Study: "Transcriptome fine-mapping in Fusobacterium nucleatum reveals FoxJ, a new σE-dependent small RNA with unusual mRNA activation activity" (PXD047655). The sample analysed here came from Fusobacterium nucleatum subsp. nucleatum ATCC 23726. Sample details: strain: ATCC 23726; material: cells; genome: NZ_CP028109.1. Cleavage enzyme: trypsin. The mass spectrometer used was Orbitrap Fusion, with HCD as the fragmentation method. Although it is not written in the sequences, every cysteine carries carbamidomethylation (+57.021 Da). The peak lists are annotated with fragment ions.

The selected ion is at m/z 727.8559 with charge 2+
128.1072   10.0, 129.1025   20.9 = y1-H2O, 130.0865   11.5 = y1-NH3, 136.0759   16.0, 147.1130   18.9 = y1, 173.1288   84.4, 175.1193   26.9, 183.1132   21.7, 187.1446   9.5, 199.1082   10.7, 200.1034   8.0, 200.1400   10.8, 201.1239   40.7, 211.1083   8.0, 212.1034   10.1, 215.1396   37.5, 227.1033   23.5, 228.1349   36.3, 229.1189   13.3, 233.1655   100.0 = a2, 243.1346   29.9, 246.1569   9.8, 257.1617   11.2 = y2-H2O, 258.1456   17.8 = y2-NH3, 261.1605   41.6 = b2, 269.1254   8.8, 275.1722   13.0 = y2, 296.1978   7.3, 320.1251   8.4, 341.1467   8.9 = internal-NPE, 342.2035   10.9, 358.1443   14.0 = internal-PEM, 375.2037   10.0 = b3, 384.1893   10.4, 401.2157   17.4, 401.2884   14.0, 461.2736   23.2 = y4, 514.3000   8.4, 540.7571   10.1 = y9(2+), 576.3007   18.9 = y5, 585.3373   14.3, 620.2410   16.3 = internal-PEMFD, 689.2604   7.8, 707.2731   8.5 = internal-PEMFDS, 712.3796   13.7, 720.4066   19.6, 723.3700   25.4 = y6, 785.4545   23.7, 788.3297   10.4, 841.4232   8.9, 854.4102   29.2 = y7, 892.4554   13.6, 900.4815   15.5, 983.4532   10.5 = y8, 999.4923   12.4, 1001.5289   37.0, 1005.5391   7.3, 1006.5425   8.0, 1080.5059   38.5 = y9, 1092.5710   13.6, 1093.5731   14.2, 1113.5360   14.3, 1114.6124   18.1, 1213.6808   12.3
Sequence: FLNPEMFDSVQK
Confidence in the match: 99%
Modifications: none
Calculated mass: 1453.6912 Da
Bond coverage: 9 of 11
Protein match: SNF2 family N-terminal domain protein (HMPREF0397_0344, D5RAV9)
Measured neutral mass: 1453.697 Da
Order not shown by the fragments: F1-L2, S9-V10
Probable co-eluting peptide: EIVITDSIALPER (2+), giving y1 175.12, b2 243.13, b3 342.20, y3 401.22, y4 514.30, y5 585.34, y7 785.45, y8 900.48, y9 1001.53, y10 1114.61, y11 1213.68